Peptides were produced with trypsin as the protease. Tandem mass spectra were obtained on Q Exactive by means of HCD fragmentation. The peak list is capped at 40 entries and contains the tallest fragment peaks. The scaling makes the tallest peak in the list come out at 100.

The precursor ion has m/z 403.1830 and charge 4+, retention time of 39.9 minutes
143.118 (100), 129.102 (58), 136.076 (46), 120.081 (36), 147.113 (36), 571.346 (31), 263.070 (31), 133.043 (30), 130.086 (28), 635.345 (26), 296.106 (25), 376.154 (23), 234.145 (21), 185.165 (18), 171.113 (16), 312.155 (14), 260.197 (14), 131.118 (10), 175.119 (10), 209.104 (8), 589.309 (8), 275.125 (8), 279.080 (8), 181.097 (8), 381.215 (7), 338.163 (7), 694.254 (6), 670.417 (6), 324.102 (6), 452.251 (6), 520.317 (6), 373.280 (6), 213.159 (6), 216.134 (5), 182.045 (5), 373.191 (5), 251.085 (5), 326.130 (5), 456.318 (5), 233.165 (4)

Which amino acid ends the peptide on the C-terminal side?
K, lysine.

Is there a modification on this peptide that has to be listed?
Yes. On the peptide: carbamidomethylation on C3 and carbamidomethylation on C5.

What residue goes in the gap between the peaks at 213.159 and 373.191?
They sit 160.032 apart, and that matches cysteine (C) with carbamidomethylation (residue mass 160.031).

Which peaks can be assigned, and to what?
147.113 (y1+) | 234.145 (y2+) | 381.215 (y3+) | 452.251 (y4+) | 589.309 (y5+) | 213.159 (b2+) | 373.191 (b3+) | 129.102 (y1-H2O+) | 130.086 (y1-NH3+) | 216.134 (y2-H2O+) | 185.165 (a2+) | 326.130 (internal GMH) | 120.081 (immonium F) | 133.043 (immonium C(cam)) | 136.076 (immonium Y)

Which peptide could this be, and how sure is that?
  VLC[Carbamidomethyl]YC[Carbamidomethyl]GMHHAFSK, probability 99%